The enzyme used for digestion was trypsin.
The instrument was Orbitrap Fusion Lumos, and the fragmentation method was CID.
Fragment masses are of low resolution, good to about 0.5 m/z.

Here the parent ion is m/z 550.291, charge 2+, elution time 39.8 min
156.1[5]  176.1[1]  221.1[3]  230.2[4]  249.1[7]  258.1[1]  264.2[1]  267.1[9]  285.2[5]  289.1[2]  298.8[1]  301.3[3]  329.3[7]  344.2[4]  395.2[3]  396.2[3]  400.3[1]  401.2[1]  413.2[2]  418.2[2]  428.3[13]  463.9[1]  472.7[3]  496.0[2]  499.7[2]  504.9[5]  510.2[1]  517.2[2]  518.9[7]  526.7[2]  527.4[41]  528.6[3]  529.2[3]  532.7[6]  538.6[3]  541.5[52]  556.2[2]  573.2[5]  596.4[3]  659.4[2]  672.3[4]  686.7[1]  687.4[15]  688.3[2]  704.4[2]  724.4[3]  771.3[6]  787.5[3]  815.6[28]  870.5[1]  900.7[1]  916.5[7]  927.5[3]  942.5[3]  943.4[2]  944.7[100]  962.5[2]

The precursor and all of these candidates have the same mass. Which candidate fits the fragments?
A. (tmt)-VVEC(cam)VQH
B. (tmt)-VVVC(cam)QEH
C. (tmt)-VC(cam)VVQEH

It is B, (tmt)-VVVC(cam)QEH. b and y ions matched to peaks: 6 for A, 12 for B and 8 for C.

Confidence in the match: high, 99%
Marked peaks: b6 at 944.7; precursor-H2O(2+) at 541.5; b3 at 527.4; b5 at 815.6; b4 at 687.4; b2 at 428.3; y2-H2O at 267.1; b1 at 329.3; a6 at 916.5; y6 at 771.3; y4 at 573.2; y2 at 285.2; y1 at 156.1; y5 at 672.3; y3-NH3 at 396.2; a5 at 787.5; b6-NH3 at 927.5; y3-H2O at 395.2; b3 M+1 at 528.6; a1 at 301.3; a4 at 659.4; y3 at 413.2; b4 M+1 at 688.3